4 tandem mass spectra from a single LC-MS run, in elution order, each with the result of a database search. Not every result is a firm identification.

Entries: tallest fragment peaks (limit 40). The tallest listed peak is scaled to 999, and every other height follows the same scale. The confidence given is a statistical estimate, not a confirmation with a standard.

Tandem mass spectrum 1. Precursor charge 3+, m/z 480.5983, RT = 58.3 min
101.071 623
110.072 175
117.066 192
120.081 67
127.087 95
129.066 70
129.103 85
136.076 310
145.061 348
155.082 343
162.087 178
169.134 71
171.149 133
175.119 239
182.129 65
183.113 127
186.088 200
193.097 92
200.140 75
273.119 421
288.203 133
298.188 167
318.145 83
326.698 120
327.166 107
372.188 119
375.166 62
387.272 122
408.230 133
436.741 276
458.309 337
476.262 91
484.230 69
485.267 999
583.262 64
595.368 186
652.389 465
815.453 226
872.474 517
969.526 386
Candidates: unidentified
Observed mass: 1438.773 Da

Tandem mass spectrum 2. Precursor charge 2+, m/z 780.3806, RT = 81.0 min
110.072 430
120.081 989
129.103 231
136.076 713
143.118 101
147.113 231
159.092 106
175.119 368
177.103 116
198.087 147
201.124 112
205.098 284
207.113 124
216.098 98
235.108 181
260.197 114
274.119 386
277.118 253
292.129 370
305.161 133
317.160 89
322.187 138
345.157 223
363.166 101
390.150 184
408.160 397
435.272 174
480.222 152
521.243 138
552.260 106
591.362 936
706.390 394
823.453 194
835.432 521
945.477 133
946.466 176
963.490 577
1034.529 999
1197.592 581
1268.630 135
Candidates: no confident match
Observed mass: 1558.747 Da

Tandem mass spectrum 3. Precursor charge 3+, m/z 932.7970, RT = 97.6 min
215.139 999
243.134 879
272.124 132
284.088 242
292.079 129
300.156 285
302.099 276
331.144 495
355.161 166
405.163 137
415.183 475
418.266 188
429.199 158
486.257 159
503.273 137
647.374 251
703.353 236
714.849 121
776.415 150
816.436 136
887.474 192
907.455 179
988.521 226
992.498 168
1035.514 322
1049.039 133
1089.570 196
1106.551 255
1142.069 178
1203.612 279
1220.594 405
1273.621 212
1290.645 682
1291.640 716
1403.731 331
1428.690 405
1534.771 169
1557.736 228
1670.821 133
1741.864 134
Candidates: no reliable match
Observed mass: 2795.369 Da

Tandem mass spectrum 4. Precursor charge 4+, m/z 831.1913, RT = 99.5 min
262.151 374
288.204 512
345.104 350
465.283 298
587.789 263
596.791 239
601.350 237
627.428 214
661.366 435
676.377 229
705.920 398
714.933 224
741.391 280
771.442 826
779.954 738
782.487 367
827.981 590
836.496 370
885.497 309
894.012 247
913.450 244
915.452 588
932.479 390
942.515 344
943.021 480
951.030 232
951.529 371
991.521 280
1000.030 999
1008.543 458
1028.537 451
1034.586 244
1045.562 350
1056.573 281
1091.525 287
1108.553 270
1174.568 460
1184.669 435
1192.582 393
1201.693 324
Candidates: no reliable match
Observed mass: 3320.736 Da

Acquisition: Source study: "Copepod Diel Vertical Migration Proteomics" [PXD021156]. Biological source: Pleuromamma xiphias. Recorded for this sample: material: whole body (single copepod); setting: open ocean, subtropical Atlantic, plankton tow. The proteins had been digested by trypsin. How were the spectra acquired? On Q Exactive, using HCD.